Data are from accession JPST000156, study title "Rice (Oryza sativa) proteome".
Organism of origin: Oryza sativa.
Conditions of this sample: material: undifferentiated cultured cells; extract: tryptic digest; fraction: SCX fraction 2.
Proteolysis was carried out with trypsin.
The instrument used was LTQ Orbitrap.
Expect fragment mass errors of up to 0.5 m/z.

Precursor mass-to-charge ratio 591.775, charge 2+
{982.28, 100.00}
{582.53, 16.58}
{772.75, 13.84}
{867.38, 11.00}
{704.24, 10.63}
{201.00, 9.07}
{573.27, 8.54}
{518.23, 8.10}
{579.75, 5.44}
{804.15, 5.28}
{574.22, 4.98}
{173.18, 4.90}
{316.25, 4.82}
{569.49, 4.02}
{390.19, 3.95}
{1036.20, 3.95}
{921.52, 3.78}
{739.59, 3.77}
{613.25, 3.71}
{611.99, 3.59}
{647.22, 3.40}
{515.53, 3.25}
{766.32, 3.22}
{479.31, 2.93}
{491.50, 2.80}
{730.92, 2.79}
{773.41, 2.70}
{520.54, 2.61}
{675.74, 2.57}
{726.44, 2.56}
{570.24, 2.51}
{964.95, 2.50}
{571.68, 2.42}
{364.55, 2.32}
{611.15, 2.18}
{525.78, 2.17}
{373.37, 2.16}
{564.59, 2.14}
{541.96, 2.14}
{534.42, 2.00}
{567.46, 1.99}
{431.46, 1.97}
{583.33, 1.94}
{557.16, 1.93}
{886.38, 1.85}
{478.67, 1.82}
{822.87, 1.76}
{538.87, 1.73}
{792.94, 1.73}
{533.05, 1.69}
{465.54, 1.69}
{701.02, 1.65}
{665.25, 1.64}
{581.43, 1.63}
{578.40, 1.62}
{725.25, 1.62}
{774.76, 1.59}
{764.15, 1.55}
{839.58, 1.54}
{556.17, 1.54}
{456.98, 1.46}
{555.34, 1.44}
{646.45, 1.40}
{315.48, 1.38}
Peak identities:
y7	982.28
p-H2O++	582.53
y6	867.38
y5	704.24
b2	201.00
y4	518.23
a2	173.18
b3	316.25
y3	390.19
b7	921.52
b5-H2O	647.22
b4	479.31
Peptide call: TVDYWQQDK
ID confidence: 99%
Modified residues: none; Elemental formula: C53H75N13O18; Matched intensity: 56%; Bond coverage: 6 of 8; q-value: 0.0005; Observed mass: 1181.535 Da; Residues the ladder does not order: T1-V2, D8-K9